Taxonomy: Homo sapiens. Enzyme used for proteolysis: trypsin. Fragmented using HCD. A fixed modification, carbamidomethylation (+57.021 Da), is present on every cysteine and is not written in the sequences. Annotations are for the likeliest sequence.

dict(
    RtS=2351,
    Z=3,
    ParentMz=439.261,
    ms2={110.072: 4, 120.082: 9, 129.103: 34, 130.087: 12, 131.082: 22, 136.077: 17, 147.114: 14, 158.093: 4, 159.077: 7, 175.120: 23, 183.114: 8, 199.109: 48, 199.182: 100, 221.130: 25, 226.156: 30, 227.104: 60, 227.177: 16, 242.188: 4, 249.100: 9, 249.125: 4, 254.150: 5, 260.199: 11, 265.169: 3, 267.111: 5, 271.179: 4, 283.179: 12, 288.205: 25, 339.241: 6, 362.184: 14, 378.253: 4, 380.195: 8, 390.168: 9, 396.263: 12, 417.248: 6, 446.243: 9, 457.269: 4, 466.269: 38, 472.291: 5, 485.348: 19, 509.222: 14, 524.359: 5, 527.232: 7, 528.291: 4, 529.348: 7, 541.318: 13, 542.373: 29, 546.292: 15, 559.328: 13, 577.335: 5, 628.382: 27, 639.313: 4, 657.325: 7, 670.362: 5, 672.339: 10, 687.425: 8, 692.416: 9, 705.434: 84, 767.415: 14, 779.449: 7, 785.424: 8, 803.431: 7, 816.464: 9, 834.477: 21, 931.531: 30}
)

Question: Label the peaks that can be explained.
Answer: 147.114 y1, 260.199 y2, 485.348 y4, 542.373 y5, 705.434 y6, 834.477 y7, 931.531 y8, 466.269 y8^2, 227.177 b2, 129.103 y1-H2O, 130.087 y1-NH3, 242.188 y2-H2O, 816.464 y7-H2O, 457.269 y8-H2O^2, 199.182 a2, 131.082 internal SA-CO, 159.077 internal SA, 199.109 internal PE-CO, 226.156 internal PK, 227.104 internal PE, 283.179 internal GPK, 339.241 internal PKL, 390.168 internal PEY, 396.263 internal GPKL, 446.243 internal YGPK, 672.339 internal PEYGPK, 136.077 Imm-Y

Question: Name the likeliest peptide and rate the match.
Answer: {"LLSAPEYGPKLK": "99%"}

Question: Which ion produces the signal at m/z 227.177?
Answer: m/z: 227.177 | Ion: b2 | Description: the first 2 residues (LL), charge 1+

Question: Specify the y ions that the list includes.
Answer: y1, y2, y4, y5, y6, y7 and y8.

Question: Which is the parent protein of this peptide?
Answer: TBC1 domain family member 14 (TBC1D14, Q9P2M4), residues 40 to 51.